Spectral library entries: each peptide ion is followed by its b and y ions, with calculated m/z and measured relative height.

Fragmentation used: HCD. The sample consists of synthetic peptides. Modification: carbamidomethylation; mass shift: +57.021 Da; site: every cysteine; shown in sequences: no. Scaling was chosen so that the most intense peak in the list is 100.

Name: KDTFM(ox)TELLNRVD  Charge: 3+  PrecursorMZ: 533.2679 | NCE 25
<peaks>
mz:134.045, RelativeIntensity:18, assignment:y1
mz:233.113, RelativeIntensity:4, assignment:y2
mz:244.129, RelativeIntensity:2, assignment:b2
mz:308.674, RelativeIntensity:15, assignment:y5++
mz:320.144, RelativeIntensity:14, assignment:b5++
mz:345.177, RelativeIntensity:3, assignment:b3
mz:365.216, RelativeIntensity:16, assignment:y6++
mz:370.668, RelativeIntensity:8, assignment:b6++
mz:389.214, RelativeIntensity:9, assignment:y3
mz:429.738, RelativeIntensity:2, assignment:y7++
mz:435.189, RelativeIntensity:24, assignment:b7++
mz:480.261, RelativeIntensity:3, assignment:y8++
mz:491.731, RelativeIntensity:12, assignment:b8++
mz:492.245, RelativeIntensity:19, assignment:b4
mz:503.257, RelativeIntensity:84, assignment:y4
mz:548.273, RelativeIntensity:4, assignment:b9++
mz:553.779, RelativeIntensity:2, assignment:y9++
mz:616.341, RelativeIntensity:100, assignment:y5
mz:627.313, RelativeIntensity:2, assignment:y10++
mz:639.281, RelativeIntensity:16, assignment:b5
mz:683.345, RelativeIntensity:23, assignment:b11++
mz:729.425, RelativeIntensity:78, assignment:y6
mz:732.879, RelativeIntensity:17, assignment:b12++
mz:740.328, RelativeIntensity:16, assignment:b6
mz:858.468, RelativeIntensity:9, assignment:y7
mz:869.371, RelativeIntensity:48, assignment:b7
mz:959.516, RelativeIntensity:7, assignment:y8
mz:982.455, RelativeIntensity:24, assignment:b8
</peaks>

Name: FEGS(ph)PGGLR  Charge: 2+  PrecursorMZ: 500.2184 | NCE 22
<peaks>
mz:175.119, RelativeIntensity:3, assignment:y1
mz:277.118, RelativeIntensity:68, assignment:b2
mz:288.203, RelativeIntensity:2, assignment:y2
mz:334.140, RelativeIntensity:5, assignment:b3
mz:402.246, RelativeIntensity:2, assignment:y4
mz:426.684, RelativeIntensity:6, assignment:y8++
mz:499.299, RelativeIntensity:57, assignment:y5
mz:501.138, RelativeIntensity:3, assignment:b4
mz:666.297, RelativeIntensity:4, assignment:y6
mz:723.319, RelativeIntensity:100, assignment:y7
mz:852.361, RelativeIntensity:13, assignment:y8
</peaks>

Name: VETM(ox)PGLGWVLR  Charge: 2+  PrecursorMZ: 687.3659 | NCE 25
<peaks>
mz:175.119, RelativeIntensity:4, assignment:y1
mz:229.118, RelativeIntensity:11, assignment:b2
mz:288.203, RelativeIntensity:4, assignment:y2
mz:330.166, RelativeIntensity:9, assignment:b3
mz:387.271, RelativeIntensity:5, assignment:y3
mz:449.269, RelativeIntensity:6, assignment:y8++
mz:477.201, RelativeIntensity:19, assignment:b4
mz:522.787, RelativeIntensity:9, assignment:y9++
mz:573.310, RelativeIntensity:26, assignment:y10++
mz:630.372, RelativeIntensity:16, assignment:y5
mz:631.276, RelativeIntensity:1, assignment:b6
mz:637.832, RelativeIntensity:2, assignment:y11++
mz:743.456, RelativeIntensity:3, assignment:y6
mz:744.360, RelativeIntensity:4, assignment:b7
mz:800.478, RelativeIntensity:5, assignment:y7
mz:897.531, RelativeIntensity:100, assignment:y8
mz:987.460, RelativeIntensity:1, assignment:b9
mz:1044.566, RelativeIntensity:6, assignment:y9
mz:1086.529, RelativeIntensity:1, assignment:b10
mz:1145.614, RelativeIntensity:9, assignment:y10
</peaks>

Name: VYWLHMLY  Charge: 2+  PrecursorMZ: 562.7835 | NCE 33
<peaks>
mz:182.081, RelativeIntensity:99, assignment:y1
mz:263.139, RelativeIntensity:43, assignment:b2
mz:449.218, RelativeIntensity:21, assignment:b3
mz:562.302, RelativeIntensity:15, assignment:b4
mz:563.265, RelativeIntensity:82, assignment:y4
mz:676.349, RelativeIntensity:17, assignment:y5
mz:699.361, RelativeIntensity:33, assignment:b5
mz:830.402, RelativeIntensity:35, assignment:b6
mz:862.428, RelativeIntensity:100, assignment:y6
</peaks>

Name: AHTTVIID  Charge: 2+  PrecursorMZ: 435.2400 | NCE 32
<peaks>
mz:134.045, RelativeIntensity:44, assignment:y1
mz:209.103, RelativeIntensity:52, assignment:b2
mz:247.129, RelativeIntensity:40, assignment:y2
mz:310.151, RelativeIntensity:28, assignment:b3
mz:411.199, RelativeIntensity:27, assignment:b4
mz:510.267, RelativeIntensity:100, assignment:b5
mz:560.329, RelativeIntensity:2, assignment:y5
mz:623.351, RelativeIntensity:66, assignment:b6
</peaks>

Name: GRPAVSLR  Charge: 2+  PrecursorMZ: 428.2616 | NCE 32
<peaks>
mz:175.119, RelativeIntensity:33, assignment:y1
mz:214.130, RelativeIntensity:31, assignment:b2
mz:284.664, RelativeIntensity:2, assignment:b6++
mz:288.203, RelativeIntensity:2, assignment:y2
mz:321.700, RelativeIntensity:32, assignment:y6++
mz:375.235, RelativeIntensity:5, assignment:y3
mz:382.220, RelativeIntensity:2, assignment:b4
mz:399.751, RelativeIntensity:3, assignment:y7++
mz:474.303, RelativeIntensity:9, assignment:y4
mz:481.288, RelativeIntensity:8, assignment:b5
mz:545.341, RelativeIntensity:12, assignment:y5
mz:568.320, RelativeIntensity:17, assignment:b6
mz:642.393, RelativeIntensity:100, assignment:y6
mz:681.404, RelativeIntensity:11, assignment:b7
</peaks>

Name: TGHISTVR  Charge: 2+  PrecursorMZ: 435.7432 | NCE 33
<peaks>
mz:159.076, RelativeIntensity:3, assignment:b2
mz:175.119, RelativeIntensity:34, assignment:y1
mz:274.187, RelativeIntensity:2, assignment:y2
mz:296.135, RelativeIntensity:55, assignment:b3
mz:356.709, RelativeIntensity:52, assignment:y6++
mz:375.235, RelativeIntensity:7, assignment:y3
mz:385.219, RelativeIntensity:15, assignment:y7++
mz:409.219, RelativeIntensity:4, assignment:b4
mz:462.267, RelativeIntensity:94, assignment:y4
mz:575.351, RelativeIntensity:100, assignment:y5
mz:712.410, RelativeIntensity:10, assignment:y6
mz:769.432, RelativeIntensity:3, assignment:y7
</peaks>

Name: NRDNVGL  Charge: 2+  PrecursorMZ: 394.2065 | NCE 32
<peaks>
mz:132.102, RelativeIntensity:35, assignment:y1
mz:189.123, RelativeIntensity:33, assignment:y2
mz:250.614, RelativeIntensity:4, assignment:b4++
mz:271.151, RelativeIntensity:4, assignment:b2
mz:300.148, RelativeIntensity:2, assignment:b5++
mz:386.178, RelativeIntensity:9, assignment:b3
mz:500.221, RelativeIntensity:100, assignment:b4
mz:599.290, RelativeIntensity:26, assignment:b5
mz:656.311, RelativeIntensity:33, assignment:b6
mz:673.363, RelativeIntensity:1, assignment:y6
</peaks>

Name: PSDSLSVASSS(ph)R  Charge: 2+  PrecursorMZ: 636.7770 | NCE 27
<peaks>
mz:175.119, RelativeIntensity:34, assignment:y1
mz:185.092, RelativeIntensity:46, assignment:b2
mz:300.119, RelativeIntensity:57, assignment:b3
mz:387.151, RelativeIntensity:54, assignment:b4
mz:500.235, RelativeIntensity:44, assignment:b5
mz:516.181, RelativeIntensity:19, assignment:y4
mz:587.219, RelativeIntensity:34, assignment:y5
mz:686.287, RelativeIntensity:31, assignment:y6
mz:757.373, RelativeIntensity:15, assignment:b8
mz:773.319, RelativeIntensity:100, assignment:y7
mz:886.403, RelativeIntensity:18, assignment:y8
mz:931.437, RelativeIntensity:16, assignment:b10
mz:973.435, RelativeIntensity:17, assignment:y9
mz:1088.462, RelativeIntensity:26, assignment:y10
mz:1175.494, RelativeIntensity:30, assignment:y11
</peaks>

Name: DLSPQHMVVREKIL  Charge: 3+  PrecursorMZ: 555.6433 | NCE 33
<peaks>
mz:132.102, RelativeIntensity:45, assignment:y1
mz:229.118, RelativeIntensity:100, assignment:b2
mz:245.186, RelativeIntensity:12, assignment:y2
mz:316.150, RelativeIntensity:19, assignment:b3
mz:373.281, RelativeIntensity:3, assignment:y3
mz:428.784, RelativeIntensity:1, assignment:y7++
mz:494.305, RelativeIntensity:5, assignment:y8++
mz:562.834, RelativeIntensity:55, assignment:y9++
mz:626.863, RelativeIntensity:9, assignment:y10++
mz:658.425, RelativeIntensity:8, assignment:y5
mz:675.390, RelativeIntensity:71, assignment:y11++
mz:678.321, RelativeIntensity:1, assignment:b6
mz:710.872, RelativeIntensity:14, assignment:b12++
mz:718.906, RelativeIntensity:75, assignment:y12++
mz:757.493, RelativeIntensity:10, assignment:y6
mz:767.414, RelativeIntensity:5, assignment:b13++
mz:856.561, RelativeIntensity:16, assignment:y7
mz:987.602, RelativeIntensity:18, assignment:y8
mz:1124.661, RelativeIntensity:14, assignment:y9
mz:1252.719, RelativeIntensity:2, assignment:y10
</peaks>

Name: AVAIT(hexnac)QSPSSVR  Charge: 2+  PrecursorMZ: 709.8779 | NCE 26
<peaks>
mz:171.113, RelativeIntensity:36, assignment:b2
mz:175.119, RelativeIntensity:9, assignment:y1
mz:242.150, RelativeIntensity:100, assignment:b3
mz:274.187, RelativeIntensity:9, assignment:y2
mz:355.234, RelativeIntensity:48, assignment:b4
mz:361.219, RelativeIntensity:8, assignment:y3
mz:448.251, RelativeIntensity:2, assignment:y4
mz:545.304, RelativeIntensity:67, assignment:y5
mz:632.336, RelativeIntensity:75, assignment:y6
mz:760.395, RelativeIntensity:60, assignment:y7
mz:1064.522, RelativeIntensity:24, assignment:y8
mz:1177.606, RelativeIntensity:2, assignment:y9
mz:1248.643, RelativeIntensity:5, assignment:y10
</peaks>

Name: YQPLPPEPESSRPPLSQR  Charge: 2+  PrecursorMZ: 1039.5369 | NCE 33
<peaks>
mz:175.119, RelativeIntensity:19, assignment:y1
mz:292.129, RelativeIntensity:77, assignment:b2
mz:389.182, RelativeIntensity:19, assignment:b3
mz:502.266, RelativeIntensity:8, assignment:b4
mz:514.286, RelativeIntensity:9, assignment:y9++
mz:627.333, RelativeIntensity:55, assignment:y11++
mz:697.399, RelativeIntensity:44, assignment:y6
mz:788.908, RelativeIntensity:100, assignment:y14++
mz:893.976, RelativeIntensity:63, assignment:y16++
mz:1027.564, RelativeIntensity:6, assignment:y9
mz:1253.660, RelativeIntensity:13, assignment:y11
mz:1381.675, RelativeIntensity:9, assignment:b12
mz:1382.702, RelativeIntensity:8, assignment:y12
mz:1479.755, RelativeIntensity:7, assignment:y13
mz:1576.808, RelativeIntensity:24, assignment:y14
mz:1786.945, RelativeIntensity:5, assignment:y16
</peaks>